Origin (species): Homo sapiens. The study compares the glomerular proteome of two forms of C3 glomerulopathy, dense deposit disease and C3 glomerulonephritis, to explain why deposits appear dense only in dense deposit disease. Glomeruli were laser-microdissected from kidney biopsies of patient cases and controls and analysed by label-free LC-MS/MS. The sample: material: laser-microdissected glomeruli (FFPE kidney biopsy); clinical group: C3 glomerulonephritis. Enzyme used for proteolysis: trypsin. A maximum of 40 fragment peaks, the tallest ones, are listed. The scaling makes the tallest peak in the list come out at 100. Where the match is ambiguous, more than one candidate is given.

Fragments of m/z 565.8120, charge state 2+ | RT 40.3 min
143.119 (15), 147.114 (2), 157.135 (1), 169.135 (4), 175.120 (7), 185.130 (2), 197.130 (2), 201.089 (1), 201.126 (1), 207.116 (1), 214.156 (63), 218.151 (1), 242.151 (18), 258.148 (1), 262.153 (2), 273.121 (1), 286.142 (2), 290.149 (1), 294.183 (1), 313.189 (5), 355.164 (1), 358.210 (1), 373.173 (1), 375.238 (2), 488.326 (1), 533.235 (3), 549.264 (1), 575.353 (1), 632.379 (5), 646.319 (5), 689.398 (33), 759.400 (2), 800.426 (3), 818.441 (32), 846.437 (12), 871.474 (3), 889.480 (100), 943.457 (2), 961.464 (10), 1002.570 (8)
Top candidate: [+57.0215]-ALAEGGSILSR (confidence 0.85)
Mods: carbamidomethylation on the N-terminus | Precursor mass error: +0.3 ppm | Bond coverage: 10 of 10 | Residues the ladder does not order: none
Explained peaks: 157.14 [int(LA-CO)]; 175.12 [y1+]; 185.13 [int(LA)]; 201.09 [int(AE)]; 201.13 [int(SI)]; 214.16 [a2+]; 242.15 [b2+]; 258.15 [int(GSI)]; 262.15 [y2+]; 313.19 [b3+]; 358.21 [y3-NH3+]; 375.24 [y3+]; 488.33 [y4+]; 575.35 [y5+]; 632.38 [y6+]; 689.40 [y7+]; 800.43 [y8-H2O+]; 818.44 [y8+]; 871.47 [y9-H2O+]; 889.48 [y9+]; 1002.57 [y10+]